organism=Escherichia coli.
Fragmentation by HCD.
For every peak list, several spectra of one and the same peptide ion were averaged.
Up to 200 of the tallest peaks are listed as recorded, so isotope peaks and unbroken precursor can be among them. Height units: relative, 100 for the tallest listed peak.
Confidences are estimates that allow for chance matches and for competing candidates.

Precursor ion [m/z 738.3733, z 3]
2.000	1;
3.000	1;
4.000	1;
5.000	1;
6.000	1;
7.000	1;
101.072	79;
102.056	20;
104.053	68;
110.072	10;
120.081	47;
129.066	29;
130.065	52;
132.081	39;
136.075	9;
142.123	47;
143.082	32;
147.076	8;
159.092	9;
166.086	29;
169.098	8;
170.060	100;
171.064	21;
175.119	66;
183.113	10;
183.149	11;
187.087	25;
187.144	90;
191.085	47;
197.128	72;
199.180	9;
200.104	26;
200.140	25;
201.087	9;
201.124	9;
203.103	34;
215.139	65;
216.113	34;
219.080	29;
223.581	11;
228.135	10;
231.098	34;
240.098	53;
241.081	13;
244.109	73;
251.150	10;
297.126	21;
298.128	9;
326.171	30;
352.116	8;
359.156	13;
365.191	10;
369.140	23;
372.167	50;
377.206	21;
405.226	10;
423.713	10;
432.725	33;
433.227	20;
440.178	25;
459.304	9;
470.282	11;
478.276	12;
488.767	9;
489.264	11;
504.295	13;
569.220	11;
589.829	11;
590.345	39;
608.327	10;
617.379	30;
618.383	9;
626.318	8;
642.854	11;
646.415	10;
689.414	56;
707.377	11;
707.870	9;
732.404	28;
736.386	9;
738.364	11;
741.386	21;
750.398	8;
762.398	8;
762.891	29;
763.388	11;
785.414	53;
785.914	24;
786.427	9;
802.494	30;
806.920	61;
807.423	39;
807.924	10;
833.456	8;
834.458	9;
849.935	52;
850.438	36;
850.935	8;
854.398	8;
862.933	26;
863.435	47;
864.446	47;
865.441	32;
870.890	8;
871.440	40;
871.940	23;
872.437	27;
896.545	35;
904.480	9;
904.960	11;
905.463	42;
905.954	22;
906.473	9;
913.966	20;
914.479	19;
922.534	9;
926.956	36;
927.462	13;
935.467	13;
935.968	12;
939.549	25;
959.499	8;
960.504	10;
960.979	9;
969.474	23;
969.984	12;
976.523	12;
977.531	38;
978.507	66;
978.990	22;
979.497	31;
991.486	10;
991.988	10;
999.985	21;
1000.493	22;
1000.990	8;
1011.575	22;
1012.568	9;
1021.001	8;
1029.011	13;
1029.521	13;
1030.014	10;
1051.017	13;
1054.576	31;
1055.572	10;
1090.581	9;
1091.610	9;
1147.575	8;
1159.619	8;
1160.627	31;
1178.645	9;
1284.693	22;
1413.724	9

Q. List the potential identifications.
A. ITEQEAQEMVDHLVMK(carb)LR 99%

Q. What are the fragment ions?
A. 187.144 -> a2, 101.072 -> immonium Q, 197.128 -> b2-H2O, 104.053 -> immonium M, 175.119 -> y1, 215.139 -> b2, 806.920 -> y13++, 689.414 -> y5, 863.435 -> y14-NH3++ isotope, 871.440 -> y14++, 590.345 -> y4, 807.423 -> y13++ isotope, 926.956 -> y15-NH3++, 1054.576 -> y8, 802.494 -> y6, 326.171 -> b3-H2O, 762.891 -> y12-NH3++, 872.437 -> y14++ 2nd isotope, 862.933 -> y14-NH3++, 939.549 -> y7, 871.940 -> y14++ isotope, 1000.493 -> y16++ isotope, 1284.693 -> y10, 999.985 -> y16++, 102.056 -> immonium E, 927.462 -> y15-NH3++ isotope, 935.467 -> y15++, 359.156 -> int TEQ, 935.968 -> y15++ isotope, 707.377 -> y11++, 738.364 -> precursor+++, 642.854 -> y10++, 763.388 -> y12-NH3++ isotope, 470.282 -> y7++, 807.924 -> y13++ 2nd isotope, 991.486 -> y16-NH3++, 1055.572 -> y8 isotope, 110.072 -> immonium H, 991.988 -> y16-NH3++ isotope, 707.870 -> y11++ isotope, 459.304 -> y3, 1413.724 -> y11, 922.534 -> y7-NH3, 762.398 -> y12-H2O++, 1000.990 -> y16++ 2nd isotope